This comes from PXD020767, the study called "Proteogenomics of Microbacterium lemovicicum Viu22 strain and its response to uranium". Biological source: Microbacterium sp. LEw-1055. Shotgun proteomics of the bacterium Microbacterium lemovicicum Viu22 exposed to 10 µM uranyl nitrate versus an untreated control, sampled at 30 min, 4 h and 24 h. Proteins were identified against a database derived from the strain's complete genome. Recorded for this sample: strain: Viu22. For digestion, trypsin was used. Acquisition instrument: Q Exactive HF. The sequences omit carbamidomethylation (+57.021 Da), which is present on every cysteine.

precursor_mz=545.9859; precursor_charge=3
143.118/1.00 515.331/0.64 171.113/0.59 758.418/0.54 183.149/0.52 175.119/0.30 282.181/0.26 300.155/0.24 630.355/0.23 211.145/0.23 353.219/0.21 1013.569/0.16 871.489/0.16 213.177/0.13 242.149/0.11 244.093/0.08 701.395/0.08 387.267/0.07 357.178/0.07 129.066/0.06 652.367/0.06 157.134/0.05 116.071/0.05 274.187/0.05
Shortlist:
  GLELPIAALGADGALVR (99%)
Mods: none
Molecular formula: C73H126N20O22
Precursor mass error: +0.2 ppm
Neutral mass: 1634.936 Da
Order not fixed by the main ion series: G1-L2, L4-I6, G13-A14
What each peak is:
129.066	GA internal
143.118	a2+
171.113	b2+
175.119	y1+
183.149	LP-CO internal
211.145	LP internal
242.149	ALG internal
244.093	GAD internal
274.187	y2+
282.181	PIA internal
300.155	b3+
353.219	PIAA internal
357.178	LGAD internal
387.267	y3+
515.331	y5+
630.355	y6+
701.395	y7+
758.418	y8+
871.489	y9+
1013.569	y11+